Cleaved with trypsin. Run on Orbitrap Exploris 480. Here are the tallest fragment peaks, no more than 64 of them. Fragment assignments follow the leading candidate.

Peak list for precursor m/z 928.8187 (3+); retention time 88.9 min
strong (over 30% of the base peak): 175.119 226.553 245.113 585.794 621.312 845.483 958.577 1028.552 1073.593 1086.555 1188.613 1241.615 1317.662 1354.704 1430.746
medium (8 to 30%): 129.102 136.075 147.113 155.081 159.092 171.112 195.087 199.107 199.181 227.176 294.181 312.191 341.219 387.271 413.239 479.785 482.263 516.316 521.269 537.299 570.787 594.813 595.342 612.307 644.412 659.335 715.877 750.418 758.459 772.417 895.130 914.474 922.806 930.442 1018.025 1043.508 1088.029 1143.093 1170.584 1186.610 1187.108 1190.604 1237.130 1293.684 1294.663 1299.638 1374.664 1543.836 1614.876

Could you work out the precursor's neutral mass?
From (m/z − 1.00728) × 3 we get 2783.434 Da.

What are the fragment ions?
175.119 (y1 +R); 387.271 (y3 +LV); 516.316 (y4 +E); 644.412 (y5 +K); 758.459 (y6 +N); 845.483 (y7 +S); 958.577 (y8 +L); 479.785 (y8++); 1073.593 (y9 +D); 537.299 (y9++); 1188.613 (y10 +D); 594.813 (y10++); 1317.662 (y11 +E); 659.335 (y11++); 1430.746 (y12 +L); 715.877 (y12++); 1543.836 (y13 +L); 772.417 (y13++); 1614.876 (y14 +A); 1018.025 (y18++); 1086.555 (y19++ +H); 1143.093 (y20++ +I); 1186.610 (y21++ +S); 1237.130 (y22++ +T); 1293.684 (y23++ +L); 895.130 (y24+++ +P); 199.107 (b2 +TP); 312.191 (b3 +L); 413.239 (b4 +T); 750.418 (b7 +SIH); 521.269 (b10++ +GYA); 1170.584 (b11 +E); 585.794 (b11++); 1241.615 (b12 +A); 621.312 (b12++); 1354.704 (b13 +L); 1299.638 (y11-H2O); 294.181 (b3-H2O); 482.263 (b5-H2O); 595.342 (b6-H2O); 612.307 (b12-H2O++); 1190.604 (b22-H2O++); 171.112 (a2); 922.806 (p-H2O+++); 195.087 (internal HG); 199.181 (internal LL-CO); 227.176 (internal LL); 136.075 (imm Y); 1187.108 (y21++ isotope)

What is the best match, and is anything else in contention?
TPLTSIHGYAEALLEDDLSNKELVR, firm